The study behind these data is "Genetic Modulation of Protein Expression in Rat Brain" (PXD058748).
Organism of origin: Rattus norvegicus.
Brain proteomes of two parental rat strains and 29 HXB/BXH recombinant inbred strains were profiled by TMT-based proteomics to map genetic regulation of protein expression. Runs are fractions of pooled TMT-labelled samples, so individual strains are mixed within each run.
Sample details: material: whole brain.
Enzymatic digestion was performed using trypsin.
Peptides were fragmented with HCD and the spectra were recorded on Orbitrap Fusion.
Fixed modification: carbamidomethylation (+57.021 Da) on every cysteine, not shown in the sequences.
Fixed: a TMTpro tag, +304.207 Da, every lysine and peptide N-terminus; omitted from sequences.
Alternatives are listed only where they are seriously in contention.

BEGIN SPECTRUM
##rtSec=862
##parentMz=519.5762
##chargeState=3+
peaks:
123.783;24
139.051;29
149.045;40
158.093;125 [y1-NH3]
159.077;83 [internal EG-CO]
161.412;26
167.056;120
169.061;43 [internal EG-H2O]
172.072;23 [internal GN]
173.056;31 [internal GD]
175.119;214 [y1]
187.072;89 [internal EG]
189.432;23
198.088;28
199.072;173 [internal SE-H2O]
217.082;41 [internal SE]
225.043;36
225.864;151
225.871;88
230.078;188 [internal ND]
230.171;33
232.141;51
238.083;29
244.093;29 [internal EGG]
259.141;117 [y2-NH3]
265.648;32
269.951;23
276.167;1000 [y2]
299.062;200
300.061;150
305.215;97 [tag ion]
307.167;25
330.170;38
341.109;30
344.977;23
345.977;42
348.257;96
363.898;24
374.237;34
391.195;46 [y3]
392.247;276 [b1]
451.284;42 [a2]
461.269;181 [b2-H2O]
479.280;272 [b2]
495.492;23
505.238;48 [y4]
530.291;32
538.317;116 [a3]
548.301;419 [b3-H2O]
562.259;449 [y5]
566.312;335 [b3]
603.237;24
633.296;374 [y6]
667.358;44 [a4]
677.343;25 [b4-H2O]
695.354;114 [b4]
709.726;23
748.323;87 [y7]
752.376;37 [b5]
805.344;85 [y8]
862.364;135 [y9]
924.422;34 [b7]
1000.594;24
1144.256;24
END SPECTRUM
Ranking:
1) SSSEGGDAGNDTR 0.99
Modified residues: only the fixed ones
Calculated monoisotopic mass: 1555.7035 Da
Error: +2.1 ppm
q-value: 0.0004
Precursor neutral mass: 1555.707 Da
Residues whose order the peaks leave open: none